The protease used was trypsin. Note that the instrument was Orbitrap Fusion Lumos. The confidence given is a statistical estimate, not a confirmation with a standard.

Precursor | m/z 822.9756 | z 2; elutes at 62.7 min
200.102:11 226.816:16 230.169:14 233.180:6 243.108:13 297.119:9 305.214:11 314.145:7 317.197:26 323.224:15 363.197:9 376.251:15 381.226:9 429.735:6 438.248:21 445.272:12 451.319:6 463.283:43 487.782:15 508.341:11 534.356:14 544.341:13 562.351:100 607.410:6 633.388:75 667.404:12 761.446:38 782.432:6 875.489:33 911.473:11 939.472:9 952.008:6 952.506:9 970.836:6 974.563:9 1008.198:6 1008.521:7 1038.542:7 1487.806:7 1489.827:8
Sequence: [TMTpro]-IDNYEVVGK[TMTpro]
How sure: 90%
Mods: a TMTpro tag on the N-terminus and a TMTpro tag on K9
Elemental formula: C62[13C]14H123N13[15N]4O22
Intensity explained: 9%
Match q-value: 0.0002
Residues whose order the peaks leave open: I1-E5
Fragment ions: 451.319 -> y1, 508.341 -> y2, 607.410 -> y3, 939.472 -> b5, 1038.542 -> b6, 911.473 -> a5, 305.214 -> whole tag